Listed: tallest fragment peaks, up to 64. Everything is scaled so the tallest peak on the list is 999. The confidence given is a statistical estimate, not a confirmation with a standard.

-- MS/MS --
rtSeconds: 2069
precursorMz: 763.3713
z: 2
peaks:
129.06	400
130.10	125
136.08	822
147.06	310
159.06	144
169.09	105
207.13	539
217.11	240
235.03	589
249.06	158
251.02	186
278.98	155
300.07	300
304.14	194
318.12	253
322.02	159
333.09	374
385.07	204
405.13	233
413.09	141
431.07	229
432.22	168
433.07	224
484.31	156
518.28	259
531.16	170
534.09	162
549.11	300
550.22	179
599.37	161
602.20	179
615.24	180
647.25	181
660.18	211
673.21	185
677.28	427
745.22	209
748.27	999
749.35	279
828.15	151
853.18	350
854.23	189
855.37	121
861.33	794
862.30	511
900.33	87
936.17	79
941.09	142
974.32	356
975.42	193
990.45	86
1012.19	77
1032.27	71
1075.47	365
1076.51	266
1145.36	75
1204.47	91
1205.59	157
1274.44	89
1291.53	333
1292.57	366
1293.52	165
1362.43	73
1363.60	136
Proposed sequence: YASETLLAQSEDAK
Confidence in the match: 99%
Lower-ranked matches: none
Modified residues: none; Mass error: -1.8 ppm; Bond coverage: 10 of 13; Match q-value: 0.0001; Protein: Pre-mRNA-splicing factor ISY1 homolog (isy1.L, Q6GQ78); Residues: 266-279; Neutral mass: 1524.728 Da; Order taken from the database: Y1-A2, S10-E11, D12-A13
Peaks accounted for:
147.06  y1
333.09  y3
549.11  y5
677.28  y6
748.27  y7
861.33  y8
431.07  y8^2
974.32  y9
1075.47  y10
1204.47  y11
1291.53  y12
235.03  b2
322.02  b3
129.06  y1-H2O
531.16  y5-H2O
660.18  y6-NH3
217.11  b2-H2O
304.14  b3-H2O
433.07  b4-H2O
534.09  b5-H2O
647.25  b6-H2O
1362.43  b13-NH3
207.13  a2
749.35  y7 13C
862.30  y8 13C
975.42  y9 13C
1076.51  y10 13C

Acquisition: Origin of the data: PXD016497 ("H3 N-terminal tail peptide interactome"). organism=Xenopus laevis. The sample: material: egg extract; extract: biotinylated H3.3 N-terminal tail peptide pull-down, streptavidin beads. The proteins underwent trypsin digestion. Mass spectrometer Orbitrap Fusion, fragmentation HCD. Fragment tolerance: 0.5 m/z.